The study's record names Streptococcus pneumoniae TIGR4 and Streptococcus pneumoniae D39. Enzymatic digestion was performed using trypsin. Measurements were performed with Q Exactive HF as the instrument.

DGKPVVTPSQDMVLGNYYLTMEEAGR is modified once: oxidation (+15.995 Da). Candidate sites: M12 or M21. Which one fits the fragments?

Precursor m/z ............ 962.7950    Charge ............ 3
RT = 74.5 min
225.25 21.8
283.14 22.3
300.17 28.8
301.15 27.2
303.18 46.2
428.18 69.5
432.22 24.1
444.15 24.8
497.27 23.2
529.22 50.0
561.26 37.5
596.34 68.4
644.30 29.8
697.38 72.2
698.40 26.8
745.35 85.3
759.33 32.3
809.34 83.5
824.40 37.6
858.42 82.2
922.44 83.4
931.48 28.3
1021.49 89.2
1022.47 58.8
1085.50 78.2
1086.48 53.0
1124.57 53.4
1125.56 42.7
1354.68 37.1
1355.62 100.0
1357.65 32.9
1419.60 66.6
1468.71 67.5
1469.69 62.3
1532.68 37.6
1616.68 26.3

It is M21, and not M12, that fits y7+ at 809.34, y8+ at 922.44 and y9+ at 1085.50. The modification is assigned to M21: DGKPVVTPSQDMVLGNYYLTM(ox)EEAGR.

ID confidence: 0.99
Fragment annotation: y12-CH4SO+ at 1355.62, y9-CH4SO+ at 1021.49, y7-CH4SO+ at 745.35, y7+ at 809.34, y8+ at 922.44, y9+ at 1085.50, b7+ at 697.38, int(PSQD) at 428.18, b6+ at 596.34, y12+ at 1419.60, b11+ at 1124.57, y19-H2O++ at 1086.48, y3+ at 303.18, y13+ at 1532.68, y5+ at 561.26, b13+ at 1354.68, y24++ at 1357.65, y6-CH4SO+ at 644.30, b3+ at 301.15, y4+ at 432.22, b5+ at 497.27, b3-H2O+ at 283.14